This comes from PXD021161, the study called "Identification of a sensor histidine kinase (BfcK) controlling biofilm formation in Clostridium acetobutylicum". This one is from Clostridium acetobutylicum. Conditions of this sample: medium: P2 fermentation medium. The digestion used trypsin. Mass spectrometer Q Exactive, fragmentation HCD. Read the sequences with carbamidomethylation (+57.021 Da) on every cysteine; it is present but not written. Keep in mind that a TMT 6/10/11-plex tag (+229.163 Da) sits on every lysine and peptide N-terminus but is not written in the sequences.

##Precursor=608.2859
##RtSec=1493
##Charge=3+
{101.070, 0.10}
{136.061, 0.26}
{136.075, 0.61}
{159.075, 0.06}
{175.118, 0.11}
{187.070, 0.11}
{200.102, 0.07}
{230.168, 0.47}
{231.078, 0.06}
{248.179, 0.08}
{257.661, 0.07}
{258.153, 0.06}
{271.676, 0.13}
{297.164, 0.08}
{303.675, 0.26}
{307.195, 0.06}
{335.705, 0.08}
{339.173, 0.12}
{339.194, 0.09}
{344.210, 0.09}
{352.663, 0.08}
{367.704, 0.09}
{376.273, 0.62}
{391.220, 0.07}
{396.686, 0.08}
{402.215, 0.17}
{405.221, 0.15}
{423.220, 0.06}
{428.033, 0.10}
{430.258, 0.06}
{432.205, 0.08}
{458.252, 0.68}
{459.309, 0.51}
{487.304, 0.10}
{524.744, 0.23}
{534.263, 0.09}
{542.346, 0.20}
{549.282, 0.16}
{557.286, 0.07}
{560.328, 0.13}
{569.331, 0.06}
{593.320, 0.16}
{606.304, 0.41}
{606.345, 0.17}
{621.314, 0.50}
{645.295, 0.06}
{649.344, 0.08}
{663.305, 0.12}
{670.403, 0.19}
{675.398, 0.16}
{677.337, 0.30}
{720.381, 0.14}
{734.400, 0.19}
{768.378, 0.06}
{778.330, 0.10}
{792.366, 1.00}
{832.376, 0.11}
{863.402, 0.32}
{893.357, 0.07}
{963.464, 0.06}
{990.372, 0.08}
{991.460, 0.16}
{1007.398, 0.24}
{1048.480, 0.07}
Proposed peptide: GDFGADAQGAM[+15.9949]T[+79.9663]K
Estimated probability: 0.99
Also possible: nothing close
PTMs: oxidation on M11 and phosphorylation on T12
Elemental formula: C68[13C]8H122N17[15N]2O28PS
Theoretical neutral mass: 1821.8374 Da
Cleavages seen: 11 of 12
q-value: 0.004
From protein: Myoglobin (MB, P68082)
Position in protein: 122-134
Precursor neutral mass: 1821.836 Da
Order not shown by the fragments: G1-D2
What each peak is: 376.273 y1, 557.286 y2, 352.663 y3^2, 832.376 y5, 402.215 b2, 549.282 b3, 606.304 b4, 677.337 b5, 792.366 b6, 863.402 b7, 991.460 b8, 1048.480 b9, 459.309 y2-H3PO4, 606.345 y3-H3PO4, 303.675 y3-H3PO4^2, 339.194 y4-H3PO4^2, 734.400 y5-H3PO4, 768.378 y5-CH4SO, 367.704 y5-H3PO4^2, 649.344 a5, 963.464 a8, 159.075 int AD-CO, 187.070 int AD, 200.102 int AQ, 101.070 immonium Q, 230.168 whole tag